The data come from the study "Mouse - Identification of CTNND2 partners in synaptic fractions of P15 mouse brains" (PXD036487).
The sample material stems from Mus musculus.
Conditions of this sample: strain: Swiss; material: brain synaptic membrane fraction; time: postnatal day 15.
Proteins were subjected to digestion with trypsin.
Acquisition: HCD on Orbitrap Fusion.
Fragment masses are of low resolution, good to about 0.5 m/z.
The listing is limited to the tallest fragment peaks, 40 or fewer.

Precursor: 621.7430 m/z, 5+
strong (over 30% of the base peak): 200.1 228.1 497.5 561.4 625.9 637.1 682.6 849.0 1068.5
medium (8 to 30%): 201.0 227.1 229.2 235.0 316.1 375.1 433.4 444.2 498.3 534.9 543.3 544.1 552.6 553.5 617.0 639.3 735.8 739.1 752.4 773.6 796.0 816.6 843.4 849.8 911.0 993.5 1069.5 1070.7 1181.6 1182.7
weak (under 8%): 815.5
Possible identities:
- NIFSVPEIVRETQDLIEQGALLQAHRK 0.99
Formula: C137H226N40O42
Mass error: +0.3 ppm
Organism: Mus musculus
Precursor neutral mass: 3103.679 Da
Ion assignments: 200.1 -> a2, 228.1 -> b2, 375.1 -> b3, 433.4 -> y7++, 444.2 -> b4-H2O, 497.5 -> y9++, 543.3 -> b5-H2O, 561.4 -> b5 or y10++, 625.9 -> y11++, 639.3 -> y5, 682.6 -> y12++, 735.8 -> y19+++, 739.1 -> y13++, 752.4 -> y6, 773.6 -> y20+++, 816.6 -> y21+++, 849.0 -> y22+++, 911.0 -> y16++ or y24+++, 993.5 -> y9